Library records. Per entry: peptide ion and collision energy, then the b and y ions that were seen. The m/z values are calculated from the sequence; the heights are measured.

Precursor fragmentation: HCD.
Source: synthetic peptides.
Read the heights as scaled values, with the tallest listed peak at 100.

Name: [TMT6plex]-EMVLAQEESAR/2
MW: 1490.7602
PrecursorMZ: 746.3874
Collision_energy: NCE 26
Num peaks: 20
175.12 100 y1
246.16 10 y2
333.19 53 y3
359.21 99 b1
462.23 46 y4
490.25 68 b2
589.32 83 b3
591.27 11 y5
702.41 82 b4
719.33 26 y6
773.44 68 b5
790.37 57 y7
901.50 52 b6
903.45 86 y8
1002.52 49 y9
1030.54 59 b7
1133.56 72 y10
1159.59 51 b8
1246.62 24 b9
1317.66 25 b10

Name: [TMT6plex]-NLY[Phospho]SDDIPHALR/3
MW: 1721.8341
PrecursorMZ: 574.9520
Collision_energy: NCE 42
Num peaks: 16
175.12 42 y1
248.65 46 y4^2+
288.20 9 y2
297.18 31 y5^2+
344.21 38 b1
359.24 45 y3
457.30 64 b2
496.30 41 y4
593.35 100 y5
700.33 23 b3
706.44 6 y6
787.36 4 b4
821.46 3 y7
902.39 19 b5
1017.41 47 b6
1130.50 2 b7

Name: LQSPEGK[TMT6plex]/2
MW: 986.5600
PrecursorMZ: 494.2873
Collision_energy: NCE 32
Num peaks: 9
242.15 64 b2
329.18 31 b3
330.20 80 y4^2+
373.72 36 y5^2+
376.28 7 y1
433.30 42 y2
562.34 24 y3
659.39 93 y4
746.42 100 y5